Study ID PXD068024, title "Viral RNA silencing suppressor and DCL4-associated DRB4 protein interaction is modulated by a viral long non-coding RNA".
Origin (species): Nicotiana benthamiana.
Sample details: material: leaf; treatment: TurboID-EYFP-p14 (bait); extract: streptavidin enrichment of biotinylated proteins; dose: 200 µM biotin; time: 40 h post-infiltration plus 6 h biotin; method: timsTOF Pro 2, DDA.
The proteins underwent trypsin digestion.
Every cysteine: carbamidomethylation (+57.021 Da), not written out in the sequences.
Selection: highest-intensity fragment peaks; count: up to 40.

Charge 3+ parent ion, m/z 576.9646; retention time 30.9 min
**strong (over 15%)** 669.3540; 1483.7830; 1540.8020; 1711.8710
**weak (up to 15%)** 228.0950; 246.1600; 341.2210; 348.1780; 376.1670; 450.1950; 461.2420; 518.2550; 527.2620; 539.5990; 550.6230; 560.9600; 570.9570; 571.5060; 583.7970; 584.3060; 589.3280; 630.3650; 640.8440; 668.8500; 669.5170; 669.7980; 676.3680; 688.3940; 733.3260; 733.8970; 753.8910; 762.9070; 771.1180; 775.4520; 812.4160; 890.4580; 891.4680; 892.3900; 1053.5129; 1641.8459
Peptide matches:
  STGFGLIYDSVENAKK, probability 0.99
Mods: none
Formula: C77H121N19O26
Intensity explained: 55%
Bond coverage: 10 of 15
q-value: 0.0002
Measured neutral mass: 1727.872 Da
Order not shown by the fragments: D9-S10, E12-K16
Assigned peaks:
- 1540.8020: y14
- 1483.7830: y13
- 1641.8459: y15
- 589.3280: y5
- 668.8500: y12^2
- 570.9570: prec-H2O^3
- 583.7970: y10^2
- 228.0950: b3-H2O
- 1053.5129: y9
- 812.4160: y15-H2O^2
- 518.2550: y9-H2O^2
- 527.2620: y9^2
- 891.4680: y8 iso1
- 450.1950: b5
- 890.4580: y8
- 688.3940: y6
- 676.3680: b7